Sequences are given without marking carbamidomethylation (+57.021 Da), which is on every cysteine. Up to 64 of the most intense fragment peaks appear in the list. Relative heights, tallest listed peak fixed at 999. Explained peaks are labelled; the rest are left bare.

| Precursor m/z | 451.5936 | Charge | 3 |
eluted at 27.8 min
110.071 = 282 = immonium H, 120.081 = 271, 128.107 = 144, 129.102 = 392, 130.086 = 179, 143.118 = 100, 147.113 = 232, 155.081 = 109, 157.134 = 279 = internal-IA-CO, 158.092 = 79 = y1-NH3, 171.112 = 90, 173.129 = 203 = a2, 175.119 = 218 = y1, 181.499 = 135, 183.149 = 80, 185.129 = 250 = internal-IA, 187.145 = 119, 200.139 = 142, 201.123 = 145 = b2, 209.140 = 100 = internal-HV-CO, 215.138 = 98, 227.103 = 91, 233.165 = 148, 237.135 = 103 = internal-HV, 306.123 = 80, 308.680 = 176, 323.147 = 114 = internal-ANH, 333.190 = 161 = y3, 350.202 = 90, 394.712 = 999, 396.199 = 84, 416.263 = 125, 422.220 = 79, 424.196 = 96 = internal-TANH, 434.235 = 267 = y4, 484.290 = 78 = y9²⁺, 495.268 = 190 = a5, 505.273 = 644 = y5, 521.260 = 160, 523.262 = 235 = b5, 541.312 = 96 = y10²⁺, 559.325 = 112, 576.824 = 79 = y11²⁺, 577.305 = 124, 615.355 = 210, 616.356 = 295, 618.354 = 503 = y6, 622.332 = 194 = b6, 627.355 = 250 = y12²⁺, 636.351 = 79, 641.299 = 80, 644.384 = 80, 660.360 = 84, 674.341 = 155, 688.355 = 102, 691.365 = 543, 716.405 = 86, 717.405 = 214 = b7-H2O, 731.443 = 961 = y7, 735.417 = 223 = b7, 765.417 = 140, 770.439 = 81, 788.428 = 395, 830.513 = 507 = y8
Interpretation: VTANHVLIATGTR, 0.99
Chemical formula: C58H101N19O18
Share of listed intensity explained: 49%
Bond coverage: 11 of 12
Protein's organism: Toxoplasma gondii

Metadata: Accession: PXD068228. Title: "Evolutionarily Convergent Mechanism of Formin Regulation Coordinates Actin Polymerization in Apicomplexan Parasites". The sample material stems from Toxoplasma gondii ME49. Recorded for this sample: strain: ME49; extract: in-gel tryptic digest. The digest was prepared with trypsin. Acquired on Orbitrap Eclipse.